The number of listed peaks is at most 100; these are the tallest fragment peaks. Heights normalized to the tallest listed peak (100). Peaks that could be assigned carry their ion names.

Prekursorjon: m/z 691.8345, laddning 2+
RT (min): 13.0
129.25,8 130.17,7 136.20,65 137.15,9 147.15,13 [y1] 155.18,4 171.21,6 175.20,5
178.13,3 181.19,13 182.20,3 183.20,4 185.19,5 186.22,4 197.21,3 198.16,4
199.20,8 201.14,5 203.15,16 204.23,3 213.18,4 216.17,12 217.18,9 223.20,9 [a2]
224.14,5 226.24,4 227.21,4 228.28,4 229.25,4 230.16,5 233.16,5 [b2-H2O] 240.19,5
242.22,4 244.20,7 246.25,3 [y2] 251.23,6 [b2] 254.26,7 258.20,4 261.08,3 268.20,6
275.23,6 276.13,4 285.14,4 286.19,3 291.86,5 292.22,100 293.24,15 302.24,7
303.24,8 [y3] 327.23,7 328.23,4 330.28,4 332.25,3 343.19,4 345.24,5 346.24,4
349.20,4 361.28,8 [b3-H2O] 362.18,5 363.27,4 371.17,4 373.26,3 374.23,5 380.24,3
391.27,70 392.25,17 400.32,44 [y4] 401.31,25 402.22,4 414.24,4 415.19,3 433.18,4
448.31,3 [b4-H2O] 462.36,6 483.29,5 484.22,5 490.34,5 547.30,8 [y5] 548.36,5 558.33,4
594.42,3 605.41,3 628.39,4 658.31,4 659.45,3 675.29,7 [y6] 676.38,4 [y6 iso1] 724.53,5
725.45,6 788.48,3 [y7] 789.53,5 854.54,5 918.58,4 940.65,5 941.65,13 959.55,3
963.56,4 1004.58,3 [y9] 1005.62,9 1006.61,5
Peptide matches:
  YSQSELQM[Oxidation]PGVK (near certain, 99%)
Calculated mass: 1381.6548 Da; Explained intensity: 15%; Cleavages seen: 9 of 11; Protein match: Hexamerin 70c (Hex70c, A0A8U1C2Y4); Position in protein: 441-452; Taxon: Apis mellifera; Measured neutral mass: 1381.654 Da; Peptide ends: one end was not made by the enzyme; Order not shown by the fragments: Y1-S2, S4-E5

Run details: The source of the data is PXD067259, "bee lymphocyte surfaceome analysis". Material from Apis mellifera was analysed. Conditions of this sample: material: hemocytes; extract: cell-surface tryptic shaving peptides. Digestion of the proteins employed trypsin. Acquisition: HCD on Orbitrap Exploris 240. MS2 resolution: low (0.5 m/z tolerance).